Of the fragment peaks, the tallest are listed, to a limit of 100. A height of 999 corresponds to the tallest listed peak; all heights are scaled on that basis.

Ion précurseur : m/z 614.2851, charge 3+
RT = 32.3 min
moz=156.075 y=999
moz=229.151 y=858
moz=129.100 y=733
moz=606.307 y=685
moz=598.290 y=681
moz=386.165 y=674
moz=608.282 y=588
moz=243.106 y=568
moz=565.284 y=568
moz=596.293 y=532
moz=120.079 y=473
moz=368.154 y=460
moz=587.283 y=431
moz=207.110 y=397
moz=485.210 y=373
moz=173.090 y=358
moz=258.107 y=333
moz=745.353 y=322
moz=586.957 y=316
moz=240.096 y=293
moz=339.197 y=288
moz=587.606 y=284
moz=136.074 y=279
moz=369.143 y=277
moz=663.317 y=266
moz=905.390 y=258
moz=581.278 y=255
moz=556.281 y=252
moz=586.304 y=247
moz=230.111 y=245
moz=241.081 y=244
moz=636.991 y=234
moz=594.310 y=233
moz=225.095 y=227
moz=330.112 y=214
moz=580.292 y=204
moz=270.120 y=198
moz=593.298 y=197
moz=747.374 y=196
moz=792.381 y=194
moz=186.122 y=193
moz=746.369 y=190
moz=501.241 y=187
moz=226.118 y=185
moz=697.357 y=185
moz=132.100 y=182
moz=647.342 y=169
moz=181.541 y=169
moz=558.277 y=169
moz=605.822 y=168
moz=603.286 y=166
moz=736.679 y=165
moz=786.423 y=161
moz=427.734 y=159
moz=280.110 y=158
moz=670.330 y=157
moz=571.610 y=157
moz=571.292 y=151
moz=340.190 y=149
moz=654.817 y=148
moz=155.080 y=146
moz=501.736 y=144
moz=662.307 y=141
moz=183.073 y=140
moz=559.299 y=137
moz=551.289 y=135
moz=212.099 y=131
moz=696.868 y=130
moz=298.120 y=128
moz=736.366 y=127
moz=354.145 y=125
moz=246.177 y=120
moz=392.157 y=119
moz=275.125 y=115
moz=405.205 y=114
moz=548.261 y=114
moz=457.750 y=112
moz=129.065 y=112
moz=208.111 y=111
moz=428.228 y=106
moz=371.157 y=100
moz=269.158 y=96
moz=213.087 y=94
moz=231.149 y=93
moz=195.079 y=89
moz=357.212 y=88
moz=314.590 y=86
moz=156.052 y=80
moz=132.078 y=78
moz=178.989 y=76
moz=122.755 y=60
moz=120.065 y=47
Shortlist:
  EAM(+15.99)GKFKQC(+57.02)FLNQSH (confidence 99%)
Theoretical neutral mass: 1839.8396 Da | Mass error: -3.3 ppm | Explained intensity: 28% | Cleavages seen: 9 of 14 | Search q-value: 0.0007 | Order not fixed by the main ion series: E1-M3, G4-K5, K7-Q8, N12-Q13
Peak assignments: 156.075 is y1; 598.290 is y5; 608.282 is prec-H2O 3+; 243.106 is y2; 120.079 is immonium F; 485.210 is y4; 173.090 is a2; 745.353 is y6; 905.390 is y7; 581.278 is y9 2+; 225.095 is y2-H2O; 330.112 is b3-H2O; 580.292 is y5-H2O; 747.374 is y12 2+; 654.817 is y10 2+; 662.307 is b6-H2O; 183.073 is b2-H2O; 354.145 is y3-NH3

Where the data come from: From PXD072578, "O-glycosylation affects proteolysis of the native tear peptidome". Taxonomy: Homo sapiens. Experimental condition: material: tear fluid; extract: endogenous peptides (10 kDa filtrate). Protease digestion: not performed. Fragment spectra were generated by HCD and measured on Orbitrap Eclipse.